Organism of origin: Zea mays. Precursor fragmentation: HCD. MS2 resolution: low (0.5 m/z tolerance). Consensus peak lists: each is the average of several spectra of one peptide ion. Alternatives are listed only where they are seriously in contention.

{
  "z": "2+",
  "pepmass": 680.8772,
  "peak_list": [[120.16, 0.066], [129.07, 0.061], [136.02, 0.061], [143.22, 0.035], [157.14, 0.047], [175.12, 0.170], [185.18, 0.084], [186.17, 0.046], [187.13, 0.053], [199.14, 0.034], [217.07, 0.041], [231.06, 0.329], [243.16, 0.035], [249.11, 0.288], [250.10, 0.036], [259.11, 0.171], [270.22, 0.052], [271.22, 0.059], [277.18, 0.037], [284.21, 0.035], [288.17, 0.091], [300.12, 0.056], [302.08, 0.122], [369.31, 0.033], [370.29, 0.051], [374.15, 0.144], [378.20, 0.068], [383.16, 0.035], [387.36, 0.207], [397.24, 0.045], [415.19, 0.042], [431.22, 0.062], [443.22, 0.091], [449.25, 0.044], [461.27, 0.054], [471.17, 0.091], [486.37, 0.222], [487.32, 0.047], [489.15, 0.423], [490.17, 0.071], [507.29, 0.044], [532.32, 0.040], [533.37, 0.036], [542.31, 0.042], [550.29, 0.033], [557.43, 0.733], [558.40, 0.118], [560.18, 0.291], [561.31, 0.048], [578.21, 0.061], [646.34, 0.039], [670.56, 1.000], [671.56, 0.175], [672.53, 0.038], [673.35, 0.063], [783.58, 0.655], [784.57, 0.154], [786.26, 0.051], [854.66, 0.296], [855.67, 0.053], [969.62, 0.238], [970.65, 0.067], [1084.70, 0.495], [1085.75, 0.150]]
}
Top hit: EFDDALLAVVIR - high, 99%
Mods: none
Formula: C62H101N15O19
Theoretical neutral mass: 1359.7398 Da
Share of listed intensity explained: 78%
Peak annotations: 175.12 y1, 288.17 y2, 387.36 y3, 486.37 y4, 557.43 y5, 670.56 y6, 783.58 y7, 854.66 y8, 969.62 y9, 1084.70 y10, 277.18 b2, 507.29 b4, 578.21 b5, 157.14 y1-18, 270.22 y2-18, 271.22 y2-17, 369.31 y3-18, 370.29 y3-17, 259.11 b2-18, 374.15 b3-18, 489.15 b4-18, 560.18 b5-18, 673.35 b6-18, 249.11 a2, 550.29 a5, 120.16 immonium F, 487.32 y4+i, 558.40 y5+i, 561.31 b5-18+i, 671.56 y6+i, 784.57 y7+i, 855.67 y8+i, 970.65 y9+i, 1085.75 y10+i